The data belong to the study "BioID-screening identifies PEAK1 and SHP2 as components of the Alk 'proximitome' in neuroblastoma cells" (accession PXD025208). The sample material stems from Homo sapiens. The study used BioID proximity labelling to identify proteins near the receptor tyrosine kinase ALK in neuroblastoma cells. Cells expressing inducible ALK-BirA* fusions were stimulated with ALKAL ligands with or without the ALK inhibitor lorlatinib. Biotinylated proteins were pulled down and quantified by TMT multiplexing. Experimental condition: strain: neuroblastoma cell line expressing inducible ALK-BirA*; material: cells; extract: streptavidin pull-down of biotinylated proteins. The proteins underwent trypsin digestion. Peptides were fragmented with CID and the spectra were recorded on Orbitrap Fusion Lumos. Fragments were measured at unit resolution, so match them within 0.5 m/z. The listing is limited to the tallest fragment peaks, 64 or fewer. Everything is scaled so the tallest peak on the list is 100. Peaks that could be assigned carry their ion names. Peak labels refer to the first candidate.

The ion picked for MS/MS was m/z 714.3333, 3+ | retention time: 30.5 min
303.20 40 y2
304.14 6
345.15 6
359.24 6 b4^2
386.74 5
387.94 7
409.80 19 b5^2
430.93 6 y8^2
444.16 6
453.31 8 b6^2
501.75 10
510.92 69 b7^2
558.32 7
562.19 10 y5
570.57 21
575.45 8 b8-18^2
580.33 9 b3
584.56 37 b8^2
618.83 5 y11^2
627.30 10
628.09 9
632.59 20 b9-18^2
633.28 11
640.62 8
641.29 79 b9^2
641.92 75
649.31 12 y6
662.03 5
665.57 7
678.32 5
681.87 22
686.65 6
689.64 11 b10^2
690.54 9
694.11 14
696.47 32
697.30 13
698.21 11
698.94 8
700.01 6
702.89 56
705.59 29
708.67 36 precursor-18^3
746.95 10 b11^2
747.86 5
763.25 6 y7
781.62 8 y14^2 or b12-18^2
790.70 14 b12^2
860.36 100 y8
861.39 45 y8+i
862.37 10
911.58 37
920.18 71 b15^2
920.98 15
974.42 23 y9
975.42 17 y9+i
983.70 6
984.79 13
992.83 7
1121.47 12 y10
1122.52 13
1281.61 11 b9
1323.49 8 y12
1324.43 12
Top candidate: [TMTpro]-STSHTSDFNPNSGSDQR - very strong
PTMs: a TMTpro tag on the N-terminus
Theoretical neutral mass: 2139.9742 Da
Share of listed intensity explained: 57%
Bonds covered: 11 of 16
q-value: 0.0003
Species: Homo sapiens
Measured neutral mass: 2139.978 Da